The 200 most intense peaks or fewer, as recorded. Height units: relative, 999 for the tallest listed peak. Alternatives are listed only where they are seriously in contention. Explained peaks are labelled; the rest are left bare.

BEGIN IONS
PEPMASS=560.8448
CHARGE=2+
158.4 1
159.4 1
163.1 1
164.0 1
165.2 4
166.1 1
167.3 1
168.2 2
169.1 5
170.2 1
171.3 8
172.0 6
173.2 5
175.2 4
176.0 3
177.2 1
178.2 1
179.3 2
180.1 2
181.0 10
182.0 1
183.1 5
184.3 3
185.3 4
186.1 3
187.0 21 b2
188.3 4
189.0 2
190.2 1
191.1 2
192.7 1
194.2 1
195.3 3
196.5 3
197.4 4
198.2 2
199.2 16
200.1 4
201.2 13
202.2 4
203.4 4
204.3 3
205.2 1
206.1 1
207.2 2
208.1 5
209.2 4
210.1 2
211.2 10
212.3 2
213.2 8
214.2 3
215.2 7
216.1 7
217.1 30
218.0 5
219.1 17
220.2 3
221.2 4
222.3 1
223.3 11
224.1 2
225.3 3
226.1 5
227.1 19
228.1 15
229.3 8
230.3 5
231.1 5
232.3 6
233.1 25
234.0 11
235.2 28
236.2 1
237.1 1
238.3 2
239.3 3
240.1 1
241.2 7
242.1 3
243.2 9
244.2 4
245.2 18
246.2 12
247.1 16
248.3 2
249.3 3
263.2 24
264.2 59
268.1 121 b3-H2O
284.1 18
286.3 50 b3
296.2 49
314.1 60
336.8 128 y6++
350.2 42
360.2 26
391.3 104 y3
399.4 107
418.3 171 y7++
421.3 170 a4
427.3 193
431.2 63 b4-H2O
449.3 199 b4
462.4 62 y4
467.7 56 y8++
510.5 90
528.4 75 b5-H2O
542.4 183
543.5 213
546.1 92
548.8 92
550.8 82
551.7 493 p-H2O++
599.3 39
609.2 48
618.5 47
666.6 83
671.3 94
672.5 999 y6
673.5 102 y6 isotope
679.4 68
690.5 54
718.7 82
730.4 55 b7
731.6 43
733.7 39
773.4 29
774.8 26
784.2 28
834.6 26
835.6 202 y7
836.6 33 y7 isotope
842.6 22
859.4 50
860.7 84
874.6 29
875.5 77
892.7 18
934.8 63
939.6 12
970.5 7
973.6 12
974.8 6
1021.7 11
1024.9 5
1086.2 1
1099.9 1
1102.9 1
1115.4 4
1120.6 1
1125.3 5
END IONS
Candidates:
#1 VSVYPLAPLR(+6) - firm
Modified residues: a heavy SILAC label on R10; Chemical formula: C47[13C]6H87N13O13; Monoisotopic mass: 1119.6748 Da; Mass error: +0.3 ppm; Bonds covered: 5 of 9; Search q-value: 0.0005; Source protein: Nuclear exosome regulator NRDE2 (NRDE2, Q9H7Z3); Taxon: Homo sapiens; Observed mass: 1119.675 Da; Residues the ladder does not order: V1-S2, P5-L6, P8-R10

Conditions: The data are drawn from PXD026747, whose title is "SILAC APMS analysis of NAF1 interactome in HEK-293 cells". This sample is of Homo sapiens origin. The proteins were cleaved with trypsin. MS/MS acquired on LTQ Orbitrap Elite. Fragments were measured at unit resolution, so match them within 0.5 m/z.